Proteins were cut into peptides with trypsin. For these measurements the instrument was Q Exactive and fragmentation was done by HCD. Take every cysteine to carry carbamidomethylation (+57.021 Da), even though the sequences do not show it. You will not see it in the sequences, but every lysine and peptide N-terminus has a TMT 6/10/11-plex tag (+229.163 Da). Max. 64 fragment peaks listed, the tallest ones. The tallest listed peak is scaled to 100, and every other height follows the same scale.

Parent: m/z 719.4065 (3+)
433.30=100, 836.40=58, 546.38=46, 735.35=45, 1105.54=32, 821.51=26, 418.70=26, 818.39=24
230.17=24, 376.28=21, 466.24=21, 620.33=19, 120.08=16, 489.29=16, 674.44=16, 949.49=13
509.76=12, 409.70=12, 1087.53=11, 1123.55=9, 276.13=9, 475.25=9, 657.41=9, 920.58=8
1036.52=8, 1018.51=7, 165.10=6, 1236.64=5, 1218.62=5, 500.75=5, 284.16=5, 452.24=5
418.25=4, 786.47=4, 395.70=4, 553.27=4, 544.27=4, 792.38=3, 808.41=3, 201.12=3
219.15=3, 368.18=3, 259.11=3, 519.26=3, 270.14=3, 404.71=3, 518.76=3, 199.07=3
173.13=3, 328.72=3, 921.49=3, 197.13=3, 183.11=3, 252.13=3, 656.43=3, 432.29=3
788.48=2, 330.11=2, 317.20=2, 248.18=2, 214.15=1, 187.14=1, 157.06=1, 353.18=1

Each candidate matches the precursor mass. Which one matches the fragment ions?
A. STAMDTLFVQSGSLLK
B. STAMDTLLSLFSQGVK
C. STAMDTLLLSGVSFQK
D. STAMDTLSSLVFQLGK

Option D. The b and y ion matches total 8 for A, 8 for B, 8 for C and 16 for D.

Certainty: near certain
Annotation:
120.08: immonium F
173.13: internal-LS-CO
183.11: internal-LS-H2O
201.12: internal-LS
230.17: cleaved tag
276.13: internal-FQ
317.20: b_1
376.28: y_1
418.25: b_2
433.30: y_2
489.29: b_3
546.38: y_3
620.33: b_4
656.43: y_4-H2O
657.41: y_4-NH3
674.44: y_4
735.35: b_5
808.41: a_6
818.39: b_6-H2O
821.51: y_5
836.40: b_6
920.58: y_6
921.49: a_7
949.49: b_7
1018.51: b_8-H2O
1036.52: b_8
1105.54: b_9-H2O
1123.55: b_9
1218.62: b_10-H2O
1236.64: b_10